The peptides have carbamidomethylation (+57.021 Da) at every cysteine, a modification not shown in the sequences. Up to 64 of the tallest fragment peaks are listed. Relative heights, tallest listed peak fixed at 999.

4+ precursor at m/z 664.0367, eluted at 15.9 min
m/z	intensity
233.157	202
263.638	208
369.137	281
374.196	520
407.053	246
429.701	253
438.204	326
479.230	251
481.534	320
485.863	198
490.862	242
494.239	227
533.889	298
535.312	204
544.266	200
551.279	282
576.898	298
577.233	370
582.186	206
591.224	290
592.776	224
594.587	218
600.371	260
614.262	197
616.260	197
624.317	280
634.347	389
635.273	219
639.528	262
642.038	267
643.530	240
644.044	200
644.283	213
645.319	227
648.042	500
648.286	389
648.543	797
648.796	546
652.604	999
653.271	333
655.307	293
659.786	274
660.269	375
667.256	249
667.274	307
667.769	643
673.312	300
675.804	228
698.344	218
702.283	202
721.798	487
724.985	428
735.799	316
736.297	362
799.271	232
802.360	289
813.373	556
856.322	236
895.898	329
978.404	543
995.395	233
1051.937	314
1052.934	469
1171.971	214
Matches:
#1 RSDKGEEQCQDHQELDFISGM(ox)K, probability 0.90
Monoisotopic mass: 2652.1544 Da
Explained intensity: 34%
Peak assignments:
m/z 263.638: b5-H2O(2+)
m/z 438.204: y4
m/z 490.862: b12(3+)
m/z 551.279: y5
m/z 614.262: b15(3+)
m/z 634.347: y6-CH4SO
m/z 648.042: precursor-CH4SO(4+)
m/z 652.604: b16(3+)
m/z 655.307: b6-H2O
m/z 659.786: precursor-NH3(4+)
m/z 667.274: b11(2+)
m/z 673.312: b6
m/z 698.344: y6
m/z 735.799: b12(2+)
m/z 736.297: b12(2+)+i
m/z 802.360: b7
m/z 813.373: y7
m/z 978.404: b16(2+)
m/z 1051.937: b17(2+)

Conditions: Sample details: organism: Macaca fascicularis; material: sperm. The digestion used trypsin. The instrument was timsTOF Pro.